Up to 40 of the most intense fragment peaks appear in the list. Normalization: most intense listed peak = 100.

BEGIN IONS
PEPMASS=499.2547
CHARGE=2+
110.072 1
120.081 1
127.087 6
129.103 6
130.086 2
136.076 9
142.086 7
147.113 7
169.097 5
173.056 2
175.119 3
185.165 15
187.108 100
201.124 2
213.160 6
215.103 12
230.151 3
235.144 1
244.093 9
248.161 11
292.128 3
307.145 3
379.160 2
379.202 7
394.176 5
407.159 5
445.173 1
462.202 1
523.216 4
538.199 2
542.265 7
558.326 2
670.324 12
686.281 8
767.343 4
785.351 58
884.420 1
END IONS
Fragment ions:
147.113	y1
307.145	y2
394.176	y3
523.216	y4
686.281	y5
785.351	y6
884.420	y7
213.160	b2
129.103	y1-H2O
130.086	y1-NH3
767.343	y6-H2O
185.165	a2
136.076	imm(Y)
Matches:
1. LVVYESC[+57.0215]K, probability 99%
PTMs: carbamidomethylation on C7; Monoisotopic mass: 996.4950 Da; Backbone bonds with an ion: 7 of 7; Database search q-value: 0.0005; Species: Trypanosoma brucei

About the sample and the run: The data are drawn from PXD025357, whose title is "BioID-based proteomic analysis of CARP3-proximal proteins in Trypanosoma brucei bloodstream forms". Species: Trypanosoma brucei. Sample details: material: cells; time: bloodstream form. The digesting enzyme was trypsin. The instrument in this experiment was Q Exactive. Note that fragments of known charge are reported as if singly charged.